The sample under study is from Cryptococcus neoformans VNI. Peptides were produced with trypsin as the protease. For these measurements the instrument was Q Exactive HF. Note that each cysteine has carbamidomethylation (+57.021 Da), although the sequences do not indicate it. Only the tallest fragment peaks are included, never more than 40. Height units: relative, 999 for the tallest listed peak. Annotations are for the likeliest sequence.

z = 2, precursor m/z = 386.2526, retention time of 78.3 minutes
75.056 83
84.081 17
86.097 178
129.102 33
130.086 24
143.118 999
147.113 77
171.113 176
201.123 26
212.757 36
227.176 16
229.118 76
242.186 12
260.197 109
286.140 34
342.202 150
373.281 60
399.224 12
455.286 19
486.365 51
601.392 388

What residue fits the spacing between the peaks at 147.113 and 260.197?
With a residue mass of 113.084, leucine or isoleucine (L/I) matches the gap of 113.084.

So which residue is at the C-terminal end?
K = lysine.

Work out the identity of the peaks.
143.118 = a2; 601.392 = y5; 86.097 = imm L/I; 171.113 = b2; 342.202 = int. IDI; 260.197 = y2; 147.113 = y1; 229.118 = int. ID; 373.281 = y3; 486.365 = y4; 286.140 = b3; 129.102 = y1-H2O; 201.123 = int. ID-CO; 130.086 = y1-NH3; 455.286 = int. IDIL; 84.081 = imm K-NH3; 227.176 = int. IL; 399.224 = b4; 242.186 = y2-H2O

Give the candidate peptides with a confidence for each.
GIDILLK (confidence 99%)